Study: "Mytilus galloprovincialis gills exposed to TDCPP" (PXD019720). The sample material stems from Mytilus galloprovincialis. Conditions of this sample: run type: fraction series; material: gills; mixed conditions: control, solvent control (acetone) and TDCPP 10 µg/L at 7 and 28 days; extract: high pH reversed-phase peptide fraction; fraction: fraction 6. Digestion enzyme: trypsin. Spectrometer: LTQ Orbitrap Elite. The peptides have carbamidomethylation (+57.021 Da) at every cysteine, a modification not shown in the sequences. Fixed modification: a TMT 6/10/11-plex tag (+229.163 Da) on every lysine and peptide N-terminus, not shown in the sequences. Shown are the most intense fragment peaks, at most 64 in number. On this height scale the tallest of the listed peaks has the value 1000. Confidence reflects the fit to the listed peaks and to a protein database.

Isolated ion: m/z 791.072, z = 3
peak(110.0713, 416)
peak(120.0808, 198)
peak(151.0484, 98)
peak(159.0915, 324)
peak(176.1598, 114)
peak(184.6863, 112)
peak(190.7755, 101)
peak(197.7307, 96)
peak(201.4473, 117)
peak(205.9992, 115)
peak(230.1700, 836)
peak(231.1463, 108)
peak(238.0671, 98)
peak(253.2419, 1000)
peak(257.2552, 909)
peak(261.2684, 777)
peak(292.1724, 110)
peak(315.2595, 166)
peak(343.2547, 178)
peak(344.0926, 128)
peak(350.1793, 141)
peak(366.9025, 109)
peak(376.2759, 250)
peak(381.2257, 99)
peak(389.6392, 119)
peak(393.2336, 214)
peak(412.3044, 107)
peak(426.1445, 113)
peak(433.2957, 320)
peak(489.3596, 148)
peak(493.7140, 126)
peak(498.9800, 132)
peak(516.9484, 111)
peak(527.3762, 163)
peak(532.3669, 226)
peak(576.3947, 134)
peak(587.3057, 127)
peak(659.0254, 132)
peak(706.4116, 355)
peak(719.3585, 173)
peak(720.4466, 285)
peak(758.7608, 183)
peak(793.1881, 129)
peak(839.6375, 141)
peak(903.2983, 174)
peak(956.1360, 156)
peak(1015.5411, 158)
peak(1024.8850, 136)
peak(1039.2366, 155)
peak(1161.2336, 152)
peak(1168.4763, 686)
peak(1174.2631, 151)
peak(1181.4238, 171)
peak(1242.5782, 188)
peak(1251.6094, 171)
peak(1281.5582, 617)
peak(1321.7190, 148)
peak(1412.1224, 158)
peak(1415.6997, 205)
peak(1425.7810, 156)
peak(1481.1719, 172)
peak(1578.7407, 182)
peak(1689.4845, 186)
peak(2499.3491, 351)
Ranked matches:
1. YPGGDCSSDIWLASTVGK - 90%
Mods: only the fixed ones
Bond coverage: 8 of 17
Source protein: Selenium-binding protein 1 (MGAL_10B044391, A0A8B6CLA2)
Location: 473-490
Species: Mytilus galloprovincialis
Measured neutral mass: 2370.194 Da
Residues the ladder does not order: P2-D5, C6-D9, W11-A13, S14-T15
Fragment assignments:
376.2759	y1
433.2957	y2
532.3669	y3
720.4466	y5
393.2336	b1
719.3585	b5
1168.4763	b9
1281.5582	b10
159.0915	imm W
230.1700	tag ion